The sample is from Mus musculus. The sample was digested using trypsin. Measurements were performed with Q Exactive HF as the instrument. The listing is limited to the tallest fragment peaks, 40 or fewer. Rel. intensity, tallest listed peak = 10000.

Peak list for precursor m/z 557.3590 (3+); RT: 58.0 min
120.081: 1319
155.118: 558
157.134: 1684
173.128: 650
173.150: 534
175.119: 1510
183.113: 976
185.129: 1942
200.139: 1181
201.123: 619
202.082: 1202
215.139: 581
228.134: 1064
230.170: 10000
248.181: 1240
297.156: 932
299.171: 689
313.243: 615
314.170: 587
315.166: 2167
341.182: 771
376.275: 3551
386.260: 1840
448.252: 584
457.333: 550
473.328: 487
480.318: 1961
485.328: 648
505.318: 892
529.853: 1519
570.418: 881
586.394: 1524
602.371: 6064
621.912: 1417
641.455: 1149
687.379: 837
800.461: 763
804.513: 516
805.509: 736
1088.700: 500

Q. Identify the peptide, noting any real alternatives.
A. LSNLALVK[+229.1629]PEK[+229.1629]
Match probability: 0.99

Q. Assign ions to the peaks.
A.
tag ion	230.170
y3	602.371
y1	376.275
b3	315.166
y4²⁺	480.318
y6²⁺	586.394
y5²⁺	529.853
y7²⁺	621.912
internal ALVK[+229.1629]	641.455
b2-H2O	183.113
b3-H2O	297.156
y2	505.318
internal LVK[+229.1629]	570.418
internal NLA	299.171
a2	173.128
b2	201.123